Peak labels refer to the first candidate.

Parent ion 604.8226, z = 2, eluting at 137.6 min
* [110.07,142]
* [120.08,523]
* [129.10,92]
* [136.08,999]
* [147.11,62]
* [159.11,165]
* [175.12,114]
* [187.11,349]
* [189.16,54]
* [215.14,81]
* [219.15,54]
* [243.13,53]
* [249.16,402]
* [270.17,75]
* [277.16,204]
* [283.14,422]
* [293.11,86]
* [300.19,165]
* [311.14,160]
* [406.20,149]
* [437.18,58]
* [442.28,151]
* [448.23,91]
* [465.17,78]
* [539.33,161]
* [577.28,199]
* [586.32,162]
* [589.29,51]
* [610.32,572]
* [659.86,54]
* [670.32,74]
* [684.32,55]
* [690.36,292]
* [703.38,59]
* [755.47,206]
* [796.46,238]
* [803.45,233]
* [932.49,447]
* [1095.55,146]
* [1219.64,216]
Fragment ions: y1+ +R 175.12 | y3+ +LC(+57.02) 448.23 | y4+ +E 577.28 | y5+ +L 690.36 | y6+ +I 803.45 | y7+ +E 932.49 | y8+ +Y 1095.55 | b2+ +IY 277.16 | b3+ +E 406.20 | a2+ 249.16 | internal-EI-CO 215.14 | internal-EI 243.13 | internal-YE 293.11 | Imm-Y 136.08
Sequences that fit:
#1 IYEILELC(+57.02)R	near certain, 99%
Modified residues: carbamidomethylation on C8
Explained intensity: 44%
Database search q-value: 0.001
Precursor neutral mass: 1207.631 Da
Residues whose order the peaks leave open: L7-C8

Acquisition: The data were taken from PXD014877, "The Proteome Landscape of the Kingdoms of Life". Conditions of this sample: organism: Gallus gallus; fraction: high-pH fraction 7. Peptides were generated by digestion with trypsin. Which instrument and fragmentation? Q Exactive and HCD.